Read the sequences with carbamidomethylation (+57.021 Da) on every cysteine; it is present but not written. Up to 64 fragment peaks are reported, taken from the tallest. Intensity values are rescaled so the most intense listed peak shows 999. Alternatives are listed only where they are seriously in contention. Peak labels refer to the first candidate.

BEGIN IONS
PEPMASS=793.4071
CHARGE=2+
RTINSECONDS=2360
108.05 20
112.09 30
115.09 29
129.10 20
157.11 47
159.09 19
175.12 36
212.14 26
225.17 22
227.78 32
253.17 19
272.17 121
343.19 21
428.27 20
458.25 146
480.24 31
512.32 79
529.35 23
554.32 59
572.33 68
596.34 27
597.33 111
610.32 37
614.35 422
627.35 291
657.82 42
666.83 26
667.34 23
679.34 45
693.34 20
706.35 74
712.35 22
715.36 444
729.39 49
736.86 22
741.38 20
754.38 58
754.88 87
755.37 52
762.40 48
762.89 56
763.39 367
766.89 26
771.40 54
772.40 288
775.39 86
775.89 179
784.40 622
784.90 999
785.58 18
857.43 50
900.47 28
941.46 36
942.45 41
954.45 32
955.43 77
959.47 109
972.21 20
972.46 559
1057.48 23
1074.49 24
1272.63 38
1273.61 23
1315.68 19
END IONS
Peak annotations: {"175.12": "y1 +R", "272.17": "y2 +P", "428.27": "y3 +R", "614.35": "y4 +W", "729.39": "y5 +D", "959.47": "y7 +TE", "480.24": "y7++", "1074.49": "y8 +D", "715.36": "y11++ +LIE", "512.32": "b4", "627.35": "b5 +D", "857.43": "b7 +TE", "972.46": "b8 +D", "657.82": "b10++ +WR", "706.35": "b11++ +P", "157.11": "y1-H2O", "596.34": "y4-H2O", "597.33": "y4-NH3", "712.35": "y5-NH3", "941.46": "y7-H2O", "942.45": "y7-NH3", "1057.48": "y8-NH3", "253.17": "b2-NH3", "610.32": "b5-NH3", "954.45": "b8-H2O", "955.43": "b8-NH3", "784.40": "precursor-H2O++", "784.90": "precursor-NH3++", "112.09": "imm(R-NH3)", "159.09": "imm(W)"}
Putative peptide: RLIEDTEDWRPR
Estimated probability: 99%
Runners-up: n/a
Intensity explained: 68%; Backbone bonds with an ion: 8 of 11; Organism: Mus musculus; Measured neutral mass: 1584.800 Da; Order not shown by the fragments: L2-E4, T6-E7

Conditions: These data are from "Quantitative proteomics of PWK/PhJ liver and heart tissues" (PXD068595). The sample material stems from Mus musculus. Experimental condition: strain: PWK/PhJ; material: heart. The peptides come from proteins digested with trypsin. Spectra were recorded on Orbitrap Exploris 480 using HCD fragmentation.